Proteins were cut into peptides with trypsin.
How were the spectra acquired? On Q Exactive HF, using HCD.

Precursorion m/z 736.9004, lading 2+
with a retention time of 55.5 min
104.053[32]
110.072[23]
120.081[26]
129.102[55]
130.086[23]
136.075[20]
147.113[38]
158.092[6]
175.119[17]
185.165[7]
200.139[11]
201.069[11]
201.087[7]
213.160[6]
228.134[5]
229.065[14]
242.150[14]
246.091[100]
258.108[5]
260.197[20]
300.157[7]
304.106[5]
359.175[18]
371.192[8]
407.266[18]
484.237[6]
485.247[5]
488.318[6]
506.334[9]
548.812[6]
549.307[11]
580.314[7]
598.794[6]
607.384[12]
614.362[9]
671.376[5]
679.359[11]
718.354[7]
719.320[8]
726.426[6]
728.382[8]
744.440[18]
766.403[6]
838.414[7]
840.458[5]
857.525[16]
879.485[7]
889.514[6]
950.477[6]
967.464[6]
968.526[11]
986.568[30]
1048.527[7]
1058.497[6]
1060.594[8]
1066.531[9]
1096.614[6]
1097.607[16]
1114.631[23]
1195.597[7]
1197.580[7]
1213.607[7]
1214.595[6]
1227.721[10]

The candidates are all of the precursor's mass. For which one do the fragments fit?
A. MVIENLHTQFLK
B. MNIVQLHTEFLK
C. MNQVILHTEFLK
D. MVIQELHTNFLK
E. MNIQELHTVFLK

E. Matches among the b and y ions: 6 for A, 11 for B, 9 for C, 6 for D and 18 for E.

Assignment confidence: 99%
Peak identities:
147.113 y1
260.197 y2
407.266 y3
506.334 y4
607.384 y5
744.440 y6
857.525 y7
986.568 y8
1114.631 y9
1227.721 y10
614.362 y10++
671.376 y11++
246.091 b2
359.175 b3
967.464 b8
484.237 b8++
1066.531 b9
1213.607 b10
129.102 y1-H2O
130.086 y1-NH3
726.426 y6-H2O
1096.614 y9-H2O
1097.607 y9-NH3
548.812 y9-H2O++
549.307 y9-NH3++
229.065 b2-NH3
1048.527 b9-H2O
1195.597 b10-H2O
598.794 b10-NH3++
728.382 precursor-NH3++
200.139 internal-NI-CO
228.134 internal-NI
242.150 internal-IQ
258.108 internal-QE
371.192 internal-IQE
104.053 M immonium
110.072 H immonium
120.081 F immonium